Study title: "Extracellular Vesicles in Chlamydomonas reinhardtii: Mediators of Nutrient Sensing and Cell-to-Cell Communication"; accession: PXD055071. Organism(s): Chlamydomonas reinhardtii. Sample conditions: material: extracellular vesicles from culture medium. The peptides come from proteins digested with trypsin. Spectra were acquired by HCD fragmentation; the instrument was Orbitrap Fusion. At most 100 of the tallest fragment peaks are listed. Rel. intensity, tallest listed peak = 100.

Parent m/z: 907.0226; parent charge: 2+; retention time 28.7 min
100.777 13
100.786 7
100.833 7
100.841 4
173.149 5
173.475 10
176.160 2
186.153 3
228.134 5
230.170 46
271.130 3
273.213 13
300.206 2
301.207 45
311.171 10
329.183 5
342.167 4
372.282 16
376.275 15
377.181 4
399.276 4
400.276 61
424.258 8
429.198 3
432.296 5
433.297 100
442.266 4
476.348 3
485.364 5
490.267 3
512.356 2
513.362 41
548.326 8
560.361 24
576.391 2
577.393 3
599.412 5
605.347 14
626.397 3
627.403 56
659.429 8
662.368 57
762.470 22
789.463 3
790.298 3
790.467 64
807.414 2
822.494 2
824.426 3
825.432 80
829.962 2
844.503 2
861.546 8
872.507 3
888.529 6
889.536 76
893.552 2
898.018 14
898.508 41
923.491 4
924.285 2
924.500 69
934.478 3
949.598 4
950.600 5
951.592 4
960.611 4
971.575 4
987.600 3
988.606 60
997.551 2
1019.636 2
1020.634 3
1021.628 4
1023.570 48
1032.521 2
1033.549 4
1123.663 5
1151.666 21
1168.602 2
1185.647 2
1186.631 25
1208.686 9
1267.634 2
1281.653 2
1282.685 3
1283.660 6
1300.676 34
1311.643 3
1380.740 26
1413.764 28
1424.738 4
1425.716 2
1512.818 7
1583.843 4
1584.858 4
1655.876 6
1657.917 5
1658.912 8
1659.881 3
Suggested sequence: (+229.16)-AVLNYVVYGGDGK(+229.16)
How sure: 90%
Calculated monoisotopic mass: 1812.0187 Da
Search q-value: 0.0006
Source protein: Uncharacterized protein (CHLRE_12g554100v5, A0A2K3D5Y3)
Taxon: Chlamydomonas reinhardtii
Termini: one end was not made by the enzyme
Assignments: y2 = 433.297 | y6 = 825.432 | b6 = 889.536 | y7 = 924.500 | b5 = 790.467 | b2 = 400.276 | b7 = 988.606 | y5 = 662.368 | b4 = 627.403 | y8 = 1023.570 | cleaved tag = 230.170 | b1 = 301.207 | b3 = 513.362 | precursor-NH3++ = 898.508 | y10 = 1300.676 | y11 = 1413.764 | b11 = 1380.740 | y9 = 1186.631 | a5 = 762.470 | b8 = 1151.666 | a2 = 372.282 | y1 = 376.275 | y4 = 605.347 | precursor-H2O++ = 898.018 | a1 = 273.213 | b9 = 1208.686 | y3 = 548.326 | a6 = 861.546 | y12 = 1512.818 | y10-NH3 = 1283.660 | internal LN = 228.134 | a4 = 599.412 | a3 = 485.364 | a7 = 960.611 | internal NYV = 377.181 | b7-NH3 = 971.575 | internal VLNY = 490.267 | b6-NH3 = 872.507 | y6-H2O = 807.414